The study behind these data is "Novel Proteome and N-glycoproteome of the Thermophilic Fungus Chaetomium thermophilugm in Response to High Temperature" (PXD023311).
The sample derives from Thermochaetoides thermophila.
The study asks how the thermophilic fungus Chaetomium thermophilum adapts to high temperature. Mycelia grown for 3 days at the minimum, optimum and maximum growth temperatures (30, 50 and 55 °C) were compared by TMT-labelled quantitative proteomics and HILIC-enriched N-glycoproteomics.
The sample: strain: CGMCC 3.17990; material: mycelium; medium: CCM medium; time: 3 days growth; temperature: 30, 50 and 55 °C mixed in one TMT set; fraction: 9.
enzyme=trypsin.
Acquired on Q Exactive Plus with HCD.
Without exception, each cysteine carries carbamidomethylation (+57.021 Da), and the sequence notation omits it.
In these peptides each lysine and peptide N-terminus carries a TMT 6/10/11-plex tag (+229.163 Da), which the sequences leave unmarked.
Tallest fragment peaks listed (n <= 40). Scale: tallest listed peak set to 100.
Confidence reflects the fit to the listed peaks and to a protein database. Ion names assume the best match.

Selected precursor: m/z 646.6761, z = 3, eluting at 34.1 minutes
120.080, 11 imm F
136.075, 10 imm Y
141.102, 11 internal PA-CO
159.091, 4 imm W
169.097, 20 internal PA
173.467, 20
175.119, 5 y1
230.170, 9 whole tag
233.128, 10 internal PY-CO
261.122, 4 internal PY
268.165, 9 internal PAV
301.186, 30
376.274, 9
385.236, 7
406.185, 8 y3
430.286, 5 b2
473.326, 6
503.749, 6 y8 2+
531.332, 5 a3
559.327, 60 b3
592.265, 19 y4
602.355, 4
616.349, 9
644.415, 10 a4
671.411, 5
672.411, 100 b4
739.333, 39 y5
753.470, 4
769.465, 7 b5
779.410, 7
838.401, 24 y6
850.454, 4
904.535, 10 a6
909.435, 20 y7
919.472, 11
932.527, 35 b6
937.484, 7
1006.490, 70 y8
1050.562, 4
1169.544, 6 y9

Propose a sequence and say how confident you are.
* SIEIPYPAVFWACR | almost certain, 99%

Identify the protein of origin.
Protein PBN1 (CTHT_0022750, G0S4G7, Chaetomium thermophilum), residues 384 to 397.

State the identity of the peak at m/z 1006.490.
The peak at m/z 1006.490 comes from y8, that is, the last 8 residues (PAVFWACR), charge 1+.